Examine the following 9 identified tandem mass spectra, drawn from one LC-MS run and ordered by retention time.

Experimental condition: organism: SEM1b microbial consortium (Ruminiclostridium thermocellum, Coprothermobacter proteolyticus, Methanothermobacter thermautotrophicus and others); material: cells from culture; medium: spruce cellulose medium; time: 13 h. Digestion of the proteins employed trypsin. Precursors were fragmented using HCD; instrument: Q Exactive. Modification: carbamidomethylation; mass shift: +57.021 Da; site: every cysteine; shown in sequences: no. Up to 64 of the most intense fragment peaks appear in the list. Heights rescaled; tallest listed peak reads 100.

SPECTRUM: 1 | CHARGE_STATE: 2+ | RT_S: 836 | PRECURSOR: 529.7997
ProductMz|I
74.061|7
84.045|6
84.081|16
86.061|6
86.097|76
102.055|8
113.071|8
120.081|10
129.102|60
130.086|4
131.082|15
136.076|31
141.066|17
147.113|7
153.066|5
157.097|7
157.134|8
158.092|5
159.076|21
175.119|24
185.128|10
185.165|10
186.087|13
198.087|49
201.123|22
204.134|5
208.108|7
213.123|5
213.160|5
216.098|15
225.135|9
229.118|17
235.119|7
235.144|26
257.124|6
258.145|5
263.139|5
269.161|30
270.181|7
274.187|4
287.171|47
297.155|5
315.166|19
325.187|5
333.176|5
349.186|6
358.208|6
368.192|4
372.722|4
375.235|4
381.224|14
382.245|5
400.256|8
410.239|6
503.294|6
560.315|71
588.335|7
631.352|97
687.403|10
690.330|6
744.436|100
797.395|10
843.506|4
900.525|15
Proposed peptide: GTGVLAGQTVR 0.99
Ions assigned: 74.061 (immonium T); 84.045 (immonium Q-17); 86.097 (immonium L/I); 129.102 (GV-28 internal); 131.082 (a2); 141.066 (b2-18); 157.097 (GV internal); 157.134 (LA-28 internal); 158.092 (y1-17); 159.076 (b2); 175.119 (y1); 185.128 (LA internal); 185.165 (VL-28 internal); 186.087 (GQ internal); 198.087 (b3-18); 201.123 (TV internal); 213.160 (VL internal); 216.098 (b3); 257.124 (AGQ internal); 258.145 (TGV internal); 270.181 (GVL internal); 274.187 (y2); 287.171 (a4); 297.155 (b4-18); 315.166 (b4); 358.208 (y3-17); 372.722 (y7^2); 375.235 (y3); 410.239 (b5-18); 503.294 (y4); 560.315 (y5); 631.352 (y6); 744.436 (y7); 843.506 (y8); 900.525 (y9)

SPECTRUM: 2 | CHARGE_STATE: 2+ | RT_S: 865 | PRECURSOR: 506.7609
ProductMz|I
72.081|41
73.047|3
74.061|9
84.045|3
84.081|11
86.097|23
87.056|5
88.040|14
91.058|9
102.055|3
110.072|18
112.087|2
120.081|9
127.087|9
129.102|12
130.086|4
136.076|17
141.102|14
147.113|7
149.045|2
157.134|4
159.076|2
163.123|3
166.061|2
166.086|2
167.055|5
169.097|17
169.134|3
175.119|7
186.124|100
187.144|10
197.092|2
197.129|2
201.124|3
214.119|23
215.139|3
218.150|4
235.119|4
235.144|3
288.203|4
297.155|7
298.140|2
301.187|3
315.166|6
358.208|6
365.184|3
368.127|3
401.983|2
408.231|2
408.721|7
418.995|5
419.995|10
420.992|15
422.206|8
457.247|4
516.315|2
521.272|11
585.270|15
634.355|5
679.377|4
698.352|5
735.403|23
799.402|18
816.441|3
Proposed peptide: NVTLYGM(ox)AK 0.99
Ions assigned: 72.081 (immonium V); 74.061 (immonium T); 84.081 (immonium K-17); 86.097 (immonium L/I); 87.056 (a1); 129.102 (y1-18); 130.086 (y1-17); 136.076 (immonium Y); 147.113 (y1); 186.124 (a2); 187.144 (TL-28 internal); 197.092 (b2-17); 197.129 (TL-18 internal); 201.124 (y2-17); 214.119 (b2); 215.139 (TL internal); 218.150 (y2); 297.155 (b3-18); 298.140 (b3-17); 301.187 (y3-64); 315.166 (b3); 358.208 (y4-64); 365.184 (y3); 368.127 (YGM(ox) internal); 422.206 (y4); 521.272 (y5-64); 585.270 (y5); 634.355 (y6-64); 698.352 (y6); 735.403 (y7-64); 799.402 (y7)

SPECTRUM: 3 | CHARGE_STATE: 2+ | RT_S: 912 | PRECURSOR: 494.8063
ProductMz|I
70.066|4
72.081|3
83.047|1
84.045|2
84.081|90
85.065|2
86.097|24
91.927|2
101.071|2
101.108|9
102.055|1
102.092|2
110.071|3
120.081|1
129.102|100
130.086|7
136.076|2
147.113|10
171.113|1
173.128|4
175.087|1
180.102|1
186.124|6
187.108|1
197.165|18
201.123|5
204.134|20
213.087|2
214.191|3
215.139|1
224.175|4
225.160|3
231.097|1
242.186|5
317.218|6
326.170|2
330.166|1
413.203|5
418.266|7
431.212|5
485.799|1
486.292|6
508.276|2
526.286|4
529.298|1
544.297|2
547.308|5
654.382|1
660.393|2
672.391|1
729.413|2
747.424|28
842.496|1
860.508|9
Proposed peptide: KISIETLGK 0.99
Ions assigned: 84.045 (immonium E-18); 84.081 (immonium K-17); 86.097 (immonium L/I); 101.108 (a1); 102.055 (immonium E); 129.102 (y1-18); 130.086 (y1-17); 147.113 (y1); 186.124 (y2-18); 187.108 (y2-17); 201.123 (y4-17^2); 204.134 (y2); 214.191 (a2); 224.175 (b2-18); 225.160 (b2-17); 242.186 (b2); 317.218 (y3); 330.166 (SIE internal); 418.266 (y4); 431.212 (SIET internal); 485.799 (parent-18^2); 486.292 (parent-17^2); 529.298 (y5-18); 547.308 (y5); 654.382 (b6-18); 660.393 (y6); 672.391 (b6); 729.413 (y7-18); 747.424 (y7); 842.496 (b8); 860.508 (y8)

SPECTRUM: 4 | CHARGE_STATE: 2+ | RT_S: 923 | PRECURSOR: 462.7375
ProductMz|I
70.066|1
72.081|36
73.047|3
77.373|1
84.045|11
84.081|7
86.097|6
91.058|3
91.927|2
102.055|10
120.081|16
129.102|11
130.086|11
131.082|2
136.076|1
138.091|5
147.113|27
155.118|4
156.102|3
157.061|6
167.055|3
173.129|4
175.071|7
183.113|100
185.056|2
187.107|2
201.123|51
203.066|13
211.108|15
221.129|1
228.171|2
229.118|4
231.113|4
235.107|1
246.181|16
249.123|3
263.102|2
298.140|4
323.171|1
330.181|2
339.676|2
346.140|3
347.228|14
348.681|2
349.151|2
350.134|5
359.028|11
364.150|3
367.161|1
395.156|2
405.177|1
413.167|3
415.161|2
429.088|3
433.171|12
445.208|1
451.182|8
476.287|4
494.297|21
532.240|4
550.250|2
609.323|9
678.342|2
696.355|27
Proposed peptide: EVSDFTVK 0.99
Ions assigned: 72.081 (immonium V); 84.045 (immonium E-18); 84.081 (immonium K-17); 102.055 (a1); 120.081 (immonium F); 129.102 (y1-18); 130.086 (y1-17); 147.113 (y1); 175.071 (SD-28 internal); 185.056 (SD-18 internal); 187.107 (VS internal); 201.123 (a2); 203.066 (SD internal); 211.108 (b2-18); 221.129 (FT-28 internal); 228.171 (y2-18); 229.118 (b2); 231.113 (FT-18 internal); 235.107 (DF-28 internal); 246.181 (y2); 249.123 (FT internal); 263.102 (DF internal); 298.140 (b3-18); 339.676 (y6-18^2); 346.140 (DFT-18 internal); 347.228 (y3); 348.681 (y6^2); 350.134 (SDF internal); 364.150 (DFT internal); 413.167 (b4-18); 451.182 (SDFT internal); 476.287 (y4-18); 494.297 (y4); 609.323 (y5); 678.342 (y6-18); 696.355 (y6)

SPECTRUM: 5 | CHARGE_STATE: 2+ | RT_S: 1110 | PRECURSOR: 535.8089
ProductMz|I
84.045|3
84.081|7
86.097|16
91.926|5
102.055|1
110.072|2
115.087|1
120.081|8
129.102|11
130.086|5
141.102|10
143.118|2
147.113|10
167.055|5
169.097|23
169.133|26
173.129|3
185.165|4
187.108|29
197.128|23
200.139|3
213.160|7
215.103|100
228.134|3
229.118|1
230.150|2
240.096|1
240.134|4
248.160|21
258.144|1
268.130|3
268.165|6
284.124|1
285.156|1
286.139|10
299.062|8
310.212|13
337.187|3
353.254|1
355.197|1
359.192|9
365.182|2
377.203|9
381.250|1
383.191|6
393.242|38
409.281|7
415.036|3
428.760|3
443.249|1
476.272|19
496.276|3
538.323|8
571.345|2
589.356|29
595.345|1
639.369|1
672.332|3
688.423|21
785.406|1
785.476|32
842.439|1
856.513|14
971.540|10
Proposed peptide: VDAPVIVETK 0.99
Ions assigned: 84.045 (immonium E-18); 84.081 (immonium K-17); 86.097 (immonium L/I); 102.055 (immonium E); 129.102 (y1-18); 130.086 (y1-17); 141.102 (AP-28 internal); 147.113 (y1); 169.097 (AP internal); 169.133 (PV-28 internal); 185.165 (VI-28 internal); 187.108 (a2); 197.128 (PV internal); 213.160 (VI internal); 215.103 (b2); 229.118 (VE internal); 230.150 (y2-18); 248.160 (y2); 258.144 (a3); 268.130 (b3-18); 268.165 (APV internal); 284.124 (DAP internal); 286.139 (b3); 310.212 (PVI internal); 355.197 (a4); 359.192 (y3-18); 365.182 (b4-18); 377.203 (y3); 381.250 (APVI internal); 383.191 (b4); 393.242 (y7^2); 409.281 (PVIV internal); 428.760 (y8^2); 443.249 (IVET internal); 476.272 (y4); 538.323 (PVIVE internal); 571.345 (y5-18); 589.356 (y5); 595.345 (b6); 639.369 (PVIVET internal); 688.423 (y6); 785.476 (y7); 856.513 (y8); 971.540 (y9)

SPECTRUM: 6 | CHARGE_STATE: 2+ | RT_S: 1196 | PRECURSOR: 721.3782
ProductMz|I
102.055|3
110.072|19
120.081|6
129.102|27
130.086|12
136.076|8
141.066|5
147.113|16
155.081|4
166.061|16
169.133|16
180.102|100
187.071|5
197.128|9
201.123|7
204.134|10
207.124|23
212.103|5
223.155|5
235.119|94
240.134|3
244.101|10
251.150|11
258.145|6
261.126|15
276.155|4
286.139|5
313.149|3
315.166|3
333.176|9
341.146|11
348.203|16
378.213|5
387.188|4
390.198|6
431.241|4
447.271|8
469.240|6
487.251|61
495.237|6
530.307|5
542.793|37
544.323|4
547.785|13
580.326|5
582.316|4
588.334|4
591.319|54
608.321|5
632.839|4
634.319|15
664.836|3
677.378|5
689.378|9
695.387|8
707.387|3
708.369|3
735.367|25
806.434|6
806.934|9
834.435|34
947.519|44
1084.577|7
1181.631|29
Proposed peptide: LM(ox)PHLVTFPGGEK 0.99
Ions assigned: 102.055 (immonium E); 110.072 (immonium H); 120.081 (immonium F); 129.102 (y1-18); 130.086 (y1-17); 147.113 (y1); 155.081 (PG internal); 187.071 (GE internal); 197.128 (b2-64); 201.123 (VT internal); 207.124 (PH-28 internal); 212.103 (PGG internal); 223.155 (HL-28 internal); 235.119 (PH internal); 251.150 (HL internal); 258.145 (y2-18); 261.126 (b2); 276.155 (y2); 315.166 (y3-18); 333.176 (y3); 341.146 (PGGE internal); 348.203 (PHL internal); 390.198 (y4); 431.241 (b4-64); 447.271 (PHLV internal); 469.240 (y5-18); 487.251 (y5); 495.237 (b4); 542.793 (y10^2); 544.323 (b5-64); 580.326 (a5); 582.316 (y11-18^2); 591.319 (y11^2); 608.321 (b5); 632.839 (y12-64^2); 634.319 (y6); 664.836 (y12^2); 689.378 (b6-18); 695.387 (PHLVTF internal); 707.387 (b6); 735.367 (y7); 834.435 (y8); 947.519 (y9); 1084.577 (y10); 1181.631 (y11)

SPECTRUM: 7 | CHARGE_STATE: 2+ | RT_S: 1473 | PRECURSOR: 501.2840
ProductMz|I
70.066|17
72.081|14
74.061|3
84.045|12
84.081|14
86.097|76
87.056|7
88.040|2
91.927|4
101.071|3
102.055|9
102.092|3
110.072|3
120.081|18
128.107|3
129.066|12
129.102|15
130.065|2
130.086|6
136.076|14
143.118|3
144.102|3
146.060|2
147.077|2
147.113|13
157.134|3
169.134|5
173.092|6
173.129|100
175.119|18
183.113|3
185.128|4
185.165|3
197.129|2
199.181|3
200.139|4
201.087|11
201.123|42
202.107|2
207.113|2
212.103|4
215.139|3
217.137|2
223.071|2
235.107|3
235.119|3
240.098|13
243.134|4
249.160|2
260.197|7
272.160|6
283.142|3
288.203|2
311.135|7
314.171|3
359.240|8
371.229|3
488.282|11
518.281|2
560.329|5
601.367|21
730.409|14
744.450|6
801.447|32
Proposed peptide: SLAELEAIR 0.99
Ions assigned: 84.045 (immonium E-18); 86.097 (immonium L/I); 102.055 (immonium E); 157.134 (LA-28 internal); 173.092 (AE-28 internal); 173.129 (a2); 175.119 (y1); 183.113 (b2-18); 185.128 (LA internal); 201.087 (AE internal); 201.123 (b2); 215.139 (EL-28 internal); 243.134 (EL internal); 272.160 (b3); 288.203 (y2); 314.171 (LAE internal); 359.240 (y3); 488.282 (y4); 601.367 (y5); 730.409 (y6); 801.447 (y7)

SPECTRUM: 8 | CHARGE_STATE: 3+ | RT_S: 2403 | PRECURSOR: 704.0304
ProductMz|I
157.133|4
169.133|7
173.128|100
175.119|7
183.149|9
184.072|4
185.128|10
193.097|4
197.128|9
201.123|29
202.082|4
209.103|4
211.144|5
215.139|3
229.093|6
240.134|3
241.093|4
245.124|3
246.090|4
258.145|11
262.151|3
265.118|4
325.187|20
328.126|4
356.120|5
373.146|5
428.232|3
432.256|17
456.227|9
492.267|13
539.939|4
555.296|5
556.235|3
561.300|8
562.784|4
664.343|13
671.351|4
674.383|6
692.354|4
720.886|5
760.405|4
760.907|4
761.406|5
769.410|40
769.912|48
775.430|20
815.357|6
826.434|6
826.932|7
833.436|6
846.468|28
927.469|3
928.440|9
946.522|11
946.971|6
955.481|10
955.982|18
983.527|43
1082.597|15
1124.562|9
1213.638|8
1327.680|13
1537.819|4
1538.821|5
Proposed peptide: SLGSNNPINMVHATIEGLSR 0.99
Ions assigned: 173.128 (a2); 175.119 (y1); 183.149 (PI-28 internal); 184.072 (SN-18 internal); 197.128 (TI-18 internal); 201.123 (b2); 202.082 (SN internal); 209.103 (HA internal); 211.144 (PI internal); 215.139 (TI internal); 229.093 (NN internal); 240.134 (b3-18); 245.124 (y2-17); 246.090 (NM internal); 258.145 (b3); 262.151 (y2); 325.187 (NPI internal); 373.146 (GSNN internal); 432.256 (y4); 456.227 (PINM internal); 492.267 (y9^2); 555.296 (PINMV internal); 556.235 (b6-17); 561.300 (y5); 664.343 (y12^2); 674.383 (y6); 692.354 (PINMVH internal); 720.886 (y13^2); 760.405 (y14-18^2); 760.907 (y14-18^2+i); 761.406 (y14-18^2+2i); 769.410 (y14^2); 769.912 (y14^2+i); 775.430 (y7); 826.434 (y15^2); 826.932 (y15^2+i); 846.468 (y8); 946.971 (y18-17^2); 955.481 (y18^2); 955.982 (y18^2+i); 983.527 (y9); 1082.597 (y10); 1213.638 (y11); 1327.680 (y12); 1537.819 (y14); 1538.821 (y14+i)

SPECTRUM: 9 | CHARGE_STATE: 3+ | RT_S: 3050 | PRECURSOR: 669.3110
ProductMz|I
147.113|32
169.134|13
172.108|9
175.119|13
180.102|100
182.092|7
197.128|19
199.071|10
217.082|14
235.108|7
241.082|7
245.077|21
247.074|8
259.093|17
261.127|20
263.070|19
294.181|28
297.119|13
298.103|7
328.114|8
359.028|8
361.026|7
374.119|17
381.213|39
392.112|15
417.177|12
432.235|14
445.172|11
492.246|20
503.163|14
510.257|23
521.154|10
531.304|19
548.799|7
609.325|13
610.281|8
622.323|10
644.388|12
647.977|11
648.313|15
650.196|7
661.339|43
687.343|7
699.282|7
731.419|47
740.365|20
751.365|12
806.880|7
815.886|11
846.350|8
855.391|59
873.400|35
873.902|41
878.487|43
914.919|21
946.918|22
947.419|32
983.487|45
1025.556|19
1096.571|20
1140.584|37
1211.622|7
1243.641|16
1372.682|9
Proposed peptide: IM(ox)DEEEFLKDMVESFK 0.99
Ions assigned: 147.113 (y1); 197.128 (b2-64); 261.127 (b2); 294.181 (y2); 374.119 (DEE internal); 381.213 (y3); 392.112 (M(ox)DE internal); 492.246 (y8^2); 503.163 (DEEE internal); 510.257 (y4); 521.154 (M(ox)DEE internal); 609.325 (y5); 622.323 (y10^2); 647.977 (parent-64^3); 648.313 (parent-64^3+i); 699.282 (b6-64); 740.365 (y6); 751.365 (y12^2); 806.880 (y13-18^2); 815.886 (y13^2); 846.350 (b7-64); 855.391 (y7); 873.400 (y14^2); 873.902 (y14^2+i); 914.919 (y15-64^2); 946.918 (y15^2); 947.419 (y15^2+i); 983.487 (y8); 1096.571 (y9); 1243.641 (y10); 1372.682 (y11)